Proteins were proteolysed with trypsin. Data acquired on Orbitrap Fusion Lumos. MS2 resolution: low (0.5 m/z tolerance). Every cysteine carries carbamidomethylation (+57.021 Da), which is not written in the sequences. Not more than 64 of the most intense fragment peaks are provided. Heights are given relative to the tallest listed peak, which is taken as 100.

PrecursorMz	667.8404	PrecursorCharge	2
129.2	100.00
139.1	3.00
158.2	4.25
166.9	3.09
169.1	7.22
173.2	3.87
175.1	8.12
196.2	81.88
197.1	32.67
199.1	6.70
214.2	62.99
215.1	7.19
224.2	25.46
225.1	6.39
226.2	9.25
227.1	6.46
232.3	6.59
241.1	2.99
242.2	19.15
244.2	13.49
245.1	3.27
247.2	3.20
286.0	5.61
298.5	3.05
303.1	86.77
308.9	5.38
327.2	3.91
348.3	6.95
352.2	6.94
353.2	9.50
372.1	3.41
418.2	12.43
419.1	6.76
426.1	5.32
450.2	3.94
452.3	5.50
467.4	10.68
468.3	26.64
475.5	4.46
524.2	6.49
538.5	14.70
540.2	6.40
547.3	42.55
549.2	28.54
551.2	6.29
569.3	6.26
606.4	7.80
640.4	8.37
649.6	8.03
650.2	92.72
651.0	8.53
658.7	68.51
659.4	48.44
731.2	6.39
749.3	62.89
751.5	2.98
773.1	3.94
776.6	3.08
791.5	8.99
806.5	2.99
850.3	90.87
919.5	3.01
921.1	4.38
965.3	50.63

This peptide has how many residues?
Residues: 12.

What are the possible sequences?
- QIKDTVTMDAGR, probability 0.99

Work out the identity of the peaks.
175.1 y1 | 214.2 a2 | 224.2 b2-H2O | 242.2 b2 | 286.0 y3-NH3 | 303.1 y3 | 352.2 b3-H2O | 353.2 b3-NH3 | 418.2 y4 | 468.3 b4-NH3 | 547.3 y10^2+ | 549.2 y5 | 569.3 b5-NH3 | 650.2 y6 | 658.7 p-H2O^2+ | 749.3 y7 | 850.3 y8 | 965.3 y9

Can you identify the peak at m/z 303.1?
m/z: 303.1 | Ion: y3 | Description: the last 3 residues (AGR), charge 1+